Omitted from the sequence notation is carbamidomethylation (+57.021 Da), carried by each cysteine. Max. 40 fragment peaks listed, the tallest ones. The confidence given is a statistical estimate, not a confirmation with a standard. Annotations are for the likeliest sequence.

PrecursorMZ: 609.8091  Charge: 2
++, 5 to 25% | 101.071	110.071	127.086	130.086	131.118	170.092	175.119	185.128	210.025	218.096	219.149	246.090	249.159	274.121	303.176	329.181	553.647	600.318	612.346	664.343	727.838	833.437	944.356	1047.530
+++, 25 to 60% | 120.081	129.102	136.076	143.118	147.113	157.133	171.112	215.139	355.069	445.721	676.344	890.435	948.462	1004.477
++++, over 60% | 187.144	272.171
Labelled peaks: y5 (664.343), y7 +PE (890.435), y7(2+) (445.721), y8 +N (1004.477), b2 +TI (215.139), b3 +N (329.181), a2 (187.144), imm(Q) (101.071), imm(Y) (136.076)
Best hit: TINPETQRPY (uncertain, 50%)
Observed mass: 1217.604 Da

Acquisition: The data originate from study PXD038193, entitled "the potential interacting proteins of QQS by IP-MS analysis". Organism: Arabidopsis thaliana. The sample: material: anthers; time: flower stage 12-15; genotype: QQS overexpression (35S:QQS-GFP); extract: anti-GFP immunoprecipitation. Digestion: trypsin. Instrument and fragmentation method: LTQ, HCD.